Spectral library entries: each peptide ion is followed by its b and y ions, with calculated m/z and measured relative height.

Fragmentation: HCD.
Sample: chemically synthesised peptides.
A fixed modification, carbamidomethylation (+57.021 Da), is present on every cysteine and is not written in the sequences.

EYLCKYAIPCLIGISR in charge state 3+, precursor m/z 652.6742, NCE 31
(175.119, 5) [y1]
(262.151, 4) [y2]
(273.174, 1) [y5++]
(293.113, 8) [b2]
(375.235, 3) [y3]
(406.197, 6) [b3]
(409.731, 1) [y7++]
(432.257, 41) [y4]
(458.258, 100) [y8++]
(464.715, 1) [b7++]
(514.800, 1) [y9++]
(545.341, 35) [y5]
(566.228, 2) [b4]
(658.425, 32) [y6]
(694.323, 1) [b5]
(695.897, 1) [y12++]
(775.913, 3) [y13++]
(818.455, 26) [y7]
(832.455, 3) [y14++]
(857.386, 4) [b6]
(915.508, 94) [y8]
(928.423, 26) [b7]
(1028.592, 1) [y9]
(1041.507, 16) [b8]
(1099.629, 1) [y10]

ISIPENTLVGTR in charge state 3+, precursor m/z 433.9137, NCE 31
(175.119, 24) [y1]
(201.123, 23) [b2]
(333.188, 37) [y3]
(432.257, 100) [y4]
(493.767, 4) [y9++]
(545.341, 22) [y5]
(646.388, 8) [y6]
(654.346, 4) [b6]
(755.393, 6) [b7]
(760.431, 6) [y7]

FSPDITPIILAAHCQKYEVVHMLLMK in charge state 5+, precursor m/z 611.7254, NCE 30
(147.113, 45) [y1]
(235.108, 62) [b2]
(258.145, 3) [y6+++]
(278.153, 27) [y2]
(386.714, 15) [y6++]
(391.237, 21) [y3]
(436.248, 4) [y7++]
(447.187, 9) [b4]
(485.782, 5) [y8++]
(504.321, 17) [y4]
(550.304, 5) [y9++]
(560.271, 24) [b5]
(598.319, 5) [b16+++]
(605.974, 27) [y14+++]
(629.653, 27) [y15+++]
(631.835, 10) [y10++]
(635.362, 30) [y5]
(653.332, 86) [y16+++]
(661.319, 12) [b6]
(691.026, 100) [y17+++]
(695.883, 9) [y11++]
(728.721, 65) [y18+++]
(766.416, 22) [y19+++]
(772.421, 46) [y6]
(798.767, 45) [y20+++]
(832.449, 34) [y21+++]
(839.927, 20) [y13++]
(871.489, 32) [y7]
(908.457, 32) [y14++]
(943.976, 13) [y15++]
(970.558, 16) [y8]
(979.494, 34) [y16++]
(1036.036, 20) [y17++]
(1092.562, 23) [b19++]
(1092.578, 23) [y18++]
(1099.600, 11) [y9]
(1197.647, 5) [y20++]
(1262.664, 9) [y10]

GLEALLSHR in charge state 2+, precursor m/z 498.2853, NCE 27
(171.113, 100) [b2]
(175.119, 41) [y1]
(300.155, 48) [b3]
(371.193, 33) [b4]
(399.210, 46) [y3]
(413.233, 22) [y7++]
(512.294, 79) [y4]
(625.378, 50) [y5]
(696.415, 74) [y6]
(825.458, 65) [y7]

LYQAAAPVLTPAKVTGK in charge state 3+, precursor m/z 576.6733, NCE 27
(147.113, 19) [y1]
(204.134, 8) [y2]
(277.155, 50) [b2]
(350.721, 18) [y7++]
(401.245, 4) [y8++]
(405.213, 19) [b3]
(476.250, 7) [b4]
(547.287, 6) [b5]
(555.848, 100) [y11++]
(591.366, 38) [y12++]
(618.325, 12) [b6]
(626.885, 40) [y13++]
(662.403, 92) [y14++]
(700.435, 33) [y7]
(726.433, 85) [y15++]
(801.483, 23) [y8]
(814.446, 8) [b8]
(914.567, 14) [y9]
(1013.635, 7) [y10]
(1110.688, 38) [y11]